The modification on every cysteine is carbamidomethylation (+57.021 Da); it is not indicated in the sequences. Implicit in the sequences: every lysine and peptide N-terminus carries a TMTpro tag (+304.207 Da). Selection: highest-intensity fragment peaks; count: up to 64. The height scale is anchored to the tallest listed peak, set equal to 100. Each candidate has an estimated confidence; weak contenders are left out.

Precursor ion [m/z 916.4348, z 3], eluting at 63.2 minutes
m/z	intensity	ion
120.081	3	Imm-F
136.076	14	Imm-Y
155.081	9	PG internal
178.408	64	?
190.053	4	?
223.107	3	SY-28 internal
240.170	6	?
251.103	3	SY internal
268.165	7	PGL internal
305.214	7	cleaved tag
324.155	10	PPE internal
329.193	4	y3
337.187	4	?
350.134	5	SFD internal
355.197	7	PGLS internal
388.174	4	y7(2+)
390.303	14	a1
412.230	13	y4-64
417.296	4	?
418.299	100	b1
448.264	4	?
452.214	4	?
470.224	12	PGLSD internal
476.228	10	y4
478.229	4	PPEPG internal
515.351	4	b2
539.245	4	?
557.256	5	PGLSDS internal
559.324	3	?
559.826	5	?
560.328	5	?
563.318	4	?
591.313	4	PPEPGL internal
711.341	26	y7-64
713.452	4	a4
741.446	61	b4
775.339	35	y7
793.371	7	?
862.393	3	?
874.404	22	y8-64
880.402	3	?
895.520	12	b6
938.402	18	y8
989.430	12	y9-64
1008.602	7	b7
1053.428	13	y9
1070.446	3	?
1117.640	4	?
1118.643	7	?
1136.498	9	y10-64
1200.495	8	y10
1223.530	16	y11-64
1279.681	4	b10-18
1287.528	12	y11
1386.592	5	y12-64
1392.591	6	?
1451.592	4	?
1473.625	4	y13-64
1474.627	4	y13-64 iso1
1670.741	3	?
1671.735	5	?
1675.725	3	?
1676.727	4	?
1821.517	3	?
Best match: LPPEPGLSDSYSFDYPSDM[+15.9949]GPR [high]
Formula: C116[13C]7H180N26[15N]2O41S
Precursor mass error: +2.5 ppm
Share of listed intensity explained: 76%
Bond coverage: 12 of 21
Species: Homo sapiens
Observed mass: 2746.283 Da
Order not shown by the fragments: P3-E4, P5-G6, S8-Y11, P16-D18, G20-R22

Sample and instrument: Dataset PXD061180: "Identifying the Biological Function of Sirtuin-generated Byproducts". Species: Homo sapiens. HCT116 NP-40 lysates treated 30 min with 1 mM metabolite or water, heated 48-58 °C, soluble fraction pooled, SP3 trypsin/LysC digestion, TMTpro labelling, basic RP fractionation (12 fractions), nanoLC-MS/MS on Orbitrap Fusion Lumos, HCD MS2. Sample conditions: strain: HCT116; material: cell lysate; extract: soluble fraction after 48-58 °C heat gradient; multiplexed treatments: water control, O-acetyl-ADP-ribose, ADP-ribose, nicotinamide, NAD, AMP (1 mM each). Enzyme: trypsin. The instrument was Orbitrap Fusion Lumos, and the fragmentation method was HCD.